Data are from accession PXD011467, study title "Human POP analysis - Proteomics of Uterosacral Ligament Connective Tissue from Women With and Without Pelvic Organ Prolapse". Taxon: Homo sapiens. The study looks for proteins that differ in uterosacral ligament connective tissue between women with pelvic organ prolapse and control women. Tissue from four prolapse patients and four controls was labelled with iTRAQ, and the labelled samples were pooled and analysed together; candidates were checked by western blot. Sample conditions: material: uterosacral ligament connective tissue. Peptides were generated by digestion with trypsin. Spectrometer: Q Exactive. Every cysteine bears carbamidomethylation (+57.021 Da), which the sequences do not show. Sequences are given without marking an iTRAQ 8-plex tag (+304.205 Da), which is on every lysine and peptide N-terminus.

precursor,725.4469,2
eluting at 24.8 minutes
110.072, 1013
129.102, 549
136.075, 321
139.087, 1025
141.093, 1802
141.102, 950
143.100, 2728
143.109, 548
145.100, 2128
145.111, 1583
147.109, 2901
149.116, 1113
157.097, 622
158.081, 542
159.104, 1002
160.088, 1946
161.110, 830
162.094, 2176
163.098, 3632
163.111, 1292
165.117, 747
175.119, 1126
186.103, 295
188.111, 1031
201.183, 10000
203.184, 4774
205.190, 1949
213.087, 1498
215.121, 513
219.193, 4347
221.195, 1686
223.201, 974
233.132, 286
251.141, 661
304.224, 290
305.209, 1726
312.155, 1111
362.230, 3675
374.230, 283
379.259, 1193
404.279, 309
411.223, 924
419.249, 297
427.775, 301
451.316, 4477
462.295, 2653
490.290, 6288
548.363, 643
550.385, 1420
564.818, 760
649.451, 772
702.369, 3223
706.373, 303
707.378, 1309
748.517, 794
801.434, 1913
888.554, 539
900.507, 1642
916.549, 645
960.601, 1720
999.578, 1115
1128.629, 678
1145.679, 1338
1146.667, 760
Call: GQPDVVVK
Posterior probability: 99%
Lower-ranked matches: n/a
Modified residues: only the fixed ones
Formula: C51[13C]14H112N16[15N]2O18
Calculated monoisotopic mass: 1448.8812 Da
Precursor error: -1.4 ppm
Share of listed intensity explained: 33%
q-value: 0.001
Taxon: Homo sapiens
Order not shown by the fragments: P3-D4
Ion assignments: 305.21 (whole tag), 312.16 (internal PDV), 362.23 (b1), 411.22 (internal PDVV), 451.32 (y1), 462.30 (a2), 490.29 (b2), 550.39 (y2), 649.45 (y3), 702.37 (b4), 748.52 (y4), 801.43 (b5), 900.51 (b6), 960.60 (y6), 999.58 (b7)